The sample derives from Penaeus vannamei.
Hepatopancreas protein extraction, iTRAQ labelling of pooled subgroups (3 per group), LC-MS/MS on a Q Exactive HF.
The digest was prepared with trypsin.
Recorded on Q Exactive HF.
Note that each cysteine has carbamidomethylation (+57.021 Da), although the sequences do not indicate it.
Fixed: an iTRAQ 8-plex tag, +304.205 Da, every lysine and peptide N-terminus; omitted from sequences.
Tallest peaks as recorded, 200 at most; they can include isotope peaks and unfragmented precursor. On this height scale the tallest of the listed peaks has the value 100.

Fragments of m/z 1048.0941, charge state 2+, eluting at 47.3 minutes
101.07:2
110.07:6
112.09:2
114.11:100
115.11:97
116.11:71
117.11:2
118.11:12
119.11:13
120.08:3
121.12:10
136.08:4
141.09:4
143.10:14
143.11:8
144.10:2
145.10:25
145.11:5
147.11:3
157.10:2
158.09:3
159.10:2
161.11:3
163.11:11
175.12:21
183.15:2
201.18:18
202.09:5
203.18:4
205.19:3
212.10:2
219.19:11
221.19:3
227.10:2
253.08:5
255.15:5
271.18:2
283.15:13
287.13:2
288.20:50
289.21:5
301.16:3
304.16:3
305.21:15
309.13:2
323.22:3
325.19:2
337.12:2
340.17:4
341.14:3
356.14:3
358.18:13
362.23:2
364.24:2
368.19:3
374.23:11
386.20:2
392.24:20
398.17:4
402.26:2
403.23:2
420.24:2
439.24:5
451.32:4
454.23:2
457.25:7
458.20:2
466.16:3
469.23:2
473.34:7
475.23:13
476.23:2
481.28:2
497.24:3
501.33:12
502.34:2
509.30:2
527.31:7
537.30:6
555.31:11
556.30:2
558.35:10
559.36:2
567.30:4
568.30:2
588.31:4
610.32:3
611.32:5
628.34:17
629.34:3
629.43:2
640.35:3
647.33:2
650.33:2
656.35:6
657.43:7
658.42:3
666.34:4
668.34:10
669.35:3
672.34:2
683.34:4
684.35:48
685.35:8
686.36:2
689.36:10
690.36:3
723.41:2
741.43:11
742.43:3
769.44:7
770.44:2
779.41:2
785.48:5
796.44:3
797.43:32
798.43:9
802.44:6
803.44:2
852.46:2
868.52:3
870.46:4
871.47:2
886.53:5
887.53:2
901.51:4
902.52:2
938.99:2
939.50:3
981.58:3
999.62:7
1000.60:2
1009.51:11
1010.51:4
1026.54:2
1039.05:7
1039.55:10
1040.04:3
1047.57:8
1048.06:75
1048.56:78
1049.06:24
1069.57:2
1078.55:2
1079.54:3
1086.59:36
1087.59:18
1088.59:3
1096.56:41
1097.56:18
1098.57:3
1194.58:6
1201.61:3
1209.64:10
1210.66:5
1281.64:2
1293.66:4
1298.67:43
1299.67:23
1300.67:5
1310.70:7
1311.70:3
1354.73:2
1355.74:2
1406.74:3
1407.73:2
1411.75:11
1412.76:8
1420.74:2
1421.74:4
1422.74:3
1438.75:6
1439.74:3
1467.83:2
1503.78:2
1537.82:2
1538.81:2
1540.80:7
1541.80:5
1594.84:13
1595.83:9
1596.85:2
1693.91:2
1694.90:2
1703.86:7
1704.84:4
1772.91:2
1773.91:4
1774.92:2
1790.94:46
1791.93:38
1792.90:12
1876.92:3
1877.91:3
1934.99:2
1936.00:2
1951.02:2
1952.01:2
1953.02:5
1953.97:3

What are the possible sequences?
{"PVGVQTLPEELPQDLR": 0.99}

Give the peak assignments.
101.07 Imm-Q | 112.09 Imm-R-NH3 | 114.11 reporter | 115.11 reporter | 116.11 reporter | 117.11 reporter | 118.11 reporter | 119.11 reporter | 121.12 reporter | 158.09 y1-NH3 | 175.12 y1 | 271.18 y2-NH3 | 288.20 y2 | 289.21 y2 isotope | 341.14 internal PQD | 356.14 internal PEE | 386.20 y3-NH3 | 402.26 b1 | 403.23 y3 | 454.23 internal LPQD | 469.23 internal LPEE | 473.34 a2 | 501.33 b2 | 502.34 b2 isotope | 558.35 b3 | 559.36 b3 isotope | 611.32 y5-NH3 | 628.34 y5 | 629.34 y5 isotope | 629.43 a4 | 647.33 y11-NH3 2+ | 657.43 b4 | 658.42 b4 isotope | 723.41 y6-H2O | 741.43 y6 | 742.43 y6 isotope | 785.48 b5 | 852.46 y7-H2O | 868.52 b6-H2O | 870.46 y7 | 871.47 y7 isotope | 886.53 b6 | 887.53 b6 isotope | 999.62 b7 | 1078.55 y9-H2O | 1079.54 y9-NH3 | 1096.56 y9 | 1097.56 y9 isotope | 1098.57 y9 2nd isotope | 1209.64 y10 | 1210.66 y10 isotope | 1293.66 y11-NH3 | 1310.70 y11 | 1311.70 y11 isotope | 1420.74 y12-H2O | 1421.74 y12-NH3 | 1422.74 y12-NH3 isotope | 1438.75 y12 | 1467.83 b11 | 1537.82 y13 | 1538.81 y13 isotope | 1594.84 y14 | 1693.91 y15 | 1694.90 y15 isotope | 1790.94 b14-NH3 | 1791.93 b14-NH3 isotope

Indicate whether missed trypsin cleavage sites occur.
No, none.

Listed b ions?
b1, b2, b3, b4, b5, b6, b7 and b11.